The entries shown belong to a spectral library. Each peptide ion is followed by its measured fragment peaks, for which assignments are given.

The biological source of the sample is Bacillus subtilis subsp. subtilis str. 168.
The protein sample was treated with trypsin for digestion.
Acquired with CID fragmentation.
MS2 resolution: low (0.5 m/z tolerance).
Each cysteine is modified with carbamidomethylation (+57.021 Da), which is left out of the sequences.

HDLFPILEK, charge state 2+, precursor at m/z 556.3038
240.24	5	?
253.10	55	b2+
258.14	20	y2-H2O+
276.15	12	y2+
285.21	7	?
330.29	6	?
348.18	33	b3-H2O+
349.26	6	?
366.19	15	b3+
389.30	20	y3+
390.50	5	y3+ 13C
409.31	4	?
425.42	6	?
441.53	6	?
453.27	4	?
481.48	5	?
483.15	4	?
485.42	11	y4-NH3+
497.43	6	?
502.58	4	?
503.71	11	?
513.30	37	b4+
514.35	6	b4+ 13C
530.28	5	?
537.47	5	?
538.49	20	?
539.38	9	?
541.75	5	?
547.21	72	parent-H2O++
548.05	58	?
581.51	5	y5-H2O+
583.77	5	?
599.47	46	y5+
600.48	15	y5+ 13C
615.34	14	?
659.56	4	?
672.59	6	?
676.48	8	?
695.56	9	?
713.64	4	?
723.55	48	b6+
724.49	16	b6+ 13C
734.22	23	?
746.54	54	y6+
747.56	19	y6+ 13C
766.65	4	?
773.75	6	?
774.79	4	?
784.68	9	?
791.70	4	?
808.73	7	?
818.53	5	b7-H2O+
828.68	16	?
836.53	38	b7+
837.57	14	b7+ 13C
859.62	100	y7+
860.63	55	y7+ 13C
861.55	5	?
922.61	5	?
965.66	32	b8+
966.67	17	b8+ 13C
974.72	83	y8+
975.66	28	y8+ 13C
984.73	7	?
Match confidence: 90%

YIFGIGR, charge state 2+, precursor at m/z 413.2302
136.03	2	?
232.18	3	y2+
249.14	37	a2+
250.23	1	?
275.15	1	?
277.12	29	b2+
345.32	2	y3+
379.29	1	?
395.35	1	?
402.29	9	y4+
403.57	2	?
404.50	2	parent-H2O++
424.19	3	b3+
549.35	100	y5+
550.37	7	y5+ 13C
594.36	3	b5+
597.33	2	?
707.38	2	?
Match confidence: 98%

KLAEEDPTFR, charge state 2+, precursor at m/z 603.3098
197.12	2	?
222.08	3	?
240.12	17	?
258.12	10	?
270.04	2	?
335.22	8	?
341.21	3	?
342.25	2	?
343.23	2	?
346.32	3	?
353.21	12	?
359.29	2	?
371.21	63	?
422.37	2	?
424.47	3	b4-H2O+
426.34	3	?
436.30	5	?
442.33	2	b4+
445.16	4	?
454.27	20	?
456.39	2	?
471.67	2	?
472.41	24	?
474.34	3	?
490.37	3	?
496.41	2	?
513.40	3	?
520.30	100	y4+
521.31	22	y4+ 13C
538.49	2	?
539.38	2	y9++
549.50	4	?
553.43	2	b5-H2O+
557.57	3	?
558.38	3	?
567.32	8	?
568.37	3	?
571.45	4	b5+
572.59	2	b5+ 13C
584.35	6	?
585.40	75	?
586.46	7	?
594.22	10	parent-H2O++
595.02	16	?
635.39	6	y5+
636.57	3	y5+ 13C
668.42	4	b6-H2O+
669.35	5	b6-NH3+
686.37	63	b6+
687.36	18	b6+ 13C
750.48	2	?
751.35	4	?
764.46	11	y6+
765.45	4	?
864.49	2	?
893.50	8	y7+
894.42	4	y7+ 13C
958.70	3	?
964.51	30	y8+
965.46	17	y8+ 13C
1031.52	4	b9+
1059.70	2	?
1077.73	21	y9+
1078.72	10	y9+ 13C
Match confidence: 99%

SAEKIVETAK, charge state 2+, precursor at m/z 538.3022
159.07	4	b2+
217.09	9	?
218.16	4	y2+
222.07	3	?
240.12	14	?
270.07	3	b3-H2O+
288.10	8	b3+
316.22	4	?
319.15	19	y3+
386.31	4	?
394.71	8	y7++
395.36	4	?
416.18	8	b4+
430.23	23	y4-H2O+
448.24	17	y4+
449.28	3	y4+ 13C
450.43	46	y8-H2O++
455.44	5	?
459.38	33	y8++
470.36	3	?
495.01	17	y9++
500.74	3	?
511.42	15	?
512.40	5	?
516.59	6	?
517.32	4	?
519.37	6	?
520.32	24	?
521.29	6	?
523.15	3	?
526.22	3	?
529.17	100	parent-H2O++
529.90	38	?
547.32	40	y5+
548.30	10	y5+ 13C
600.37	3	a6+
628.46	12	b6+
632.36	10	?
642.47	6	y6-H2O+
654.97	6	?
660.40	80	y6+
661.42	22	y6+ 13C
667.24	3	?
668.32	4	?
678.68	3	?
739.56	3	?
757.41	17	b7+
758.49	5	b7+ 13C
760.41	18	?
761.47	3	?
782.37	10	?
783.44	3	?
788.55	31	y7+
789.57	13	y7+ 13C
840.52	4	b8-H2O+
858.53	4	b8+
859.49	12	?
860.47	4	?
911.56	6	b9-H2O+
917.55	12	y8+
918.68	5	y8+ 13C
929.53	12	b9+
930.59	4	b9+ 13C
947.67	3	?
Match confidence: 99%